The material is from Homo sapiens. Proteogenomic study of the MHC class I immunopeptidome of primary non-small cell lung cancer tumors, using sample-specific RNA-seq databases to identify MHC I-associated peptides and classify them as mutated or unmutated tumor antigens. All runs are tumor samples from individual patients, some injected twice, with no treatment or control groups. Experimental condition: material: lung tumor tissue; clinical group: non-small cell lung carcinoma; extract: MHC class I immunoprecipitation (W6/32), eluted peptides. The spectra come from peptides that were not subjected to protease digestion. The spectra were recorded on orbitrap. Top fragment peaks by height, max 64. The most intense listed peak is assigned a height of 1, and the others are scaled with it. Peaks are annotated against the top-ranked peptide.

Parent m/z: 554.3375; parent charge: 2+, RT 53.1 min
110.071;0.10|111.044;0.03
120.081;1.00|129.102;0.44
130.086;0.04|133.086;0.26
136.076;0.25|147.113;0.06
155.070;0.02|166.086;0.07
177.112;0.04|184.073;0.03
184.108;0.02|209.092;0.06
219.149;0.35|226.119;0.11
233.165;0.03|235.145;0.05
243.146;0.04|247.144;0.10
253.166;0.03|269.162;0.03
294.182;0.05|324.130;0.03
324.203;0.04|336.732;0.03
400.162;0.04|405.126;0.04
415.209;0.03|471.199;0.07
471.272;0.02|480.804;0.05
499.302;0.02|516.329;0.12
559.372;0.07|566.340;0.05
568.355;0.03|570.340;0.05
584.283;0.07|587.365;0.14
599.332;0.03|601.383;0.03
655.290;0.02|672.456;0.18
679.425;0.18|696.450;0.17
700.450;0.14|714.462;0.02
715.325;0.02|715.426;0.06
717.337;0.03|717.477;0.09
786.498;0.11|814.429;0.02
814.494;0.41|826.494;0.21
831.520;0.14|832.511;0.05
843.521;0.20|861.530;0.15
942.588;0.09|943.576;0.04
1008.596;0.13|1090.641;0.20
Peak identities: y1 at 166.086, y2 at 294.182, y7 at 861.530, y8 at 1008.596, b2 at 247.144, b4 at 516.329, b5 at 587.365, b6 at 700.450, b7 at 814.494, b8 at 942.588, b4-17 at 499.302, b5-17 at 570.340, a2 at 219.149, a5 at 559.372, a6 at 672.456, a7 at 786.498, NK internal at 243.146, Imm-F at 120.081
Putative peptide: VFLRAINKF, 99%
Modified residues: none; Theoretical neutral mass: 1106.6600 Da; Intensity explained: 47%; Protein: Dedicator of cytokinesis protein 2 (DOCK2, Q92608); Location: 999-1007; Protein's organism: Homo sapiens; Measured neutral mass: 1106.660 Da